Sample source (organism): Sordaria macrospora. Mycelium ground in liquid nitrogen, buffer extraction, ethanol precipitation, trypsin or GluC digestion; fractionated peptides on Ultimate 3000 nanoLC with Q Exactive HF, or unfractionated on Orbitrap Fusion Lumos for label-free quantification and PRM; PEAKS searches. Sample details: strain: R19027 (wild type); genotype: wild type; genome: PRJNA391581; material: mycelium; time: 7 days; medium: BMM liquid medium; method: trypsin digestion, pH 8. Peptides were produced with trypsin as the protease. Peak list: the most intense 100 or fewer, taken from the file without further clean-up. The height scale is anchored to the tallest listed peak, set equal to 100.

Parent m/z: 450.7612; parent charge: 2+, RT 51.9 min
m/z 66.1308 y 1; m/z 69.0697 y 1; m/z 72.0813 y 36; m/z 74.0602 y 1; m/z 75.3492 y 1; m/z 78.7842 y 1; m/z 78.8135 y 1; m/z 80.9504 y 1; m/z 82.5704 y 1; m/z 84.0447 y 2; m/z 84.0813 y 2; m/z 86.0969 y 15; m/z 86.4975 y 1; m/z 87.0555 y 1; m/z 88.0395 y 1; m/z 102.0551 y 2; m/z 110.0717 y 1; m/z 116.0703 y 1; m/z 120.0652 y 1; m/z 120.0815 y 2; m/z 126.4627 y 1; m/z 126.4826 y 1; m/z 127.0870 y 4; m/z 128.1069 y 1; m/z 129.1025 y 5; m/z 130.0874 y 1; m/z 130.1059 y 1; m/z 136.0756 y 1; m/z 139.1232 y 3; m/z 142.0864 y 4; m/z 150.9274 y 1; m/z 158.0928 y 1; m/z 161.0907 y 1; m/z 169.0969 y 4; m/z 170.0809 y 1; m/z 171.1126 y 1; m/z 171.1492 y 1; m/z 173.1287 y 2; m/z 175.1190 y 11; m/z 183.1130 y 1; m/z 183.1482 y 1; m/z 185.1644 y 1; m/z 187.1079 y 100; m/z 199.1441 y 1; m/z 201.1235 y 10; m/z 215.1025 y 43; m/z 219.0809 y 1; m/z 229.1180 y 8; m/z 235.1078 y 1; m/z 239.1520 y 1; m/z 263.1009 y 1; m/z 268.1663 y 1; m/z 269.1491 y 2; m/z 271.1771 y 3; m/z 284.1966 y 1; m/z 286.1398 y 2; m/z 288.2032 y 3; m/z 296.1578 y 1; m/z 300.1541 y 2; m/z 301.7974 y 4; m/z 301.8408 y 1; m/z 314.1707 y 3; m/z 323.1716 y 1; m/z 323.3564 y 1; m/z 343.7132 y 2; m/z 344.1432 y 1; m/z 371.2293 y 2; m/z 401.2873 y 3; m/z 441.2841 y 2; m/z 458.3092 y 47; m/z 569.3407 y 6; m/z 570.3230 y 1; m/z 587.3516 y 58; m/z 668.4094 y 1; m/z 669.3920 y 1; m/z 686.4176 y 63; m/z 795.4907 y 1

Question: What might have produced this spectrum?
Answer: DVVEGLLR, near certain, 99%

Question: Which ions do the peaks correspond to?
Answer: 187.1079 (a2+), 686.4176 (y6+), 587.3516 (y5+), 458.3092 (y4+), 215.1025 (b2+), 72.0813 (Imm-V), 86.0969 (Imm-L/I), 175.1190 (y1+), 201.1235 (int. VE-CO), 229.1180 (int. VE), 569.3407 (y5-H2O+), 314.1707 (b3+), 288.2032 (y2+), 271.1771 (y2-NH3+), 401.2873 (y3+), 102.0551 (Imm-E), 343.7132 (y6++), 286.1398 (int. VEG), 441.2841 (y4-NH3+), 300.1541 (int. EGL), 84.0447 (Imm-E-H2O), 88.0395 (a1+), 171.1492 (int. VV-CO), 570.3230 (y5-NH3+), 158.0928 (y1-NH3+), 668.4094 (y6-H2O+), 284.1966 (int. GLL), 669.3920 (y6-NH3+), 296.1578 (b3-H2O+), 171.1126 (int. GL), 199.1441 (int. VV)

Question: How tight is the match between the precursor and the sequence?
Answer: The calculated m/z comes out at 450.7611, for an error of +0.2 ppm.

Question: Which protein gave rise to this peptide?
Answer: Protein kinase domain-containing protein (SMACR_04444, A0A8S9A2V5), residues 736 to 743.